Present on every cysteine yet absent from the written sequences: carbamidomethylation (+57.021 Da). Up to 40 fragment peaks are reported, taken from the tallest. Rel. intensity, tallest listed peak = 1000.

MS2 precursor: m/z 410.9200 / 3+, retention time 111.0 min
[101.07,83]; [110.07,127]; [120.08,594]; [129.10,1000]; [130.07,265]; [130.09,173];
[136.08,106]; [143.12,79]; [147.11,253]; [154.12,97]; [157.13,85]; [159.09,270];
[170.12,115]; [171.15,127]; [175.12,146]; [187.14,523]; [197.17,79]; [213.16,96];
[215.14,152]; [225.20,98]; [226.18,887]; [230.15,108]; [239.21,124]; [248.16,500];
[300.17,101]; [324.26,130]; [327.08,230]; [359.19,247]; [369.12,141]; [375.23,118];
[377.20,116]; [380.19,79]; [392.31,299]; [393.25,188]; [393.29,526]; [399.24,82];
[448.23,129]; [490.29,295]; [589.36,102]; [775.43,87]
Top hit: TIKLWVLETK
ID confidence: confident
Mods: none | Molecular formula: C59H99N13O15 | Calculated monoisotopic mass: 1229.7384 Da | Precursor error: -0.2 ppm | Bond coverage: 7 of 9 | Residues whose order the peaks leave open: T1-I2, K3-L4
What each peak is: y1-H2O 129.10 | y1-NH3 130.09 | y1 147.11 | immonium W 159.09 | a2 187.14 | b2 215.14 | y2-H2O 230.15 | y2 248.16 | y3-H2O 359.19 | y3 377.20 | internal LWV 399.24 | y4 490.29 | y5 589.36 | y6 775.43

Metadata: Organism of origin: Homo sapiens. The sample: material: peripheral blood mononuclear cells; treatment: inflammatory stimulation plus dexamethasone; extract: nuclear proteins; method: Q Exactive LC-MS/MS. Enzyme used for proteolysis: trypsin. The peptide ions were fragmented by HCD.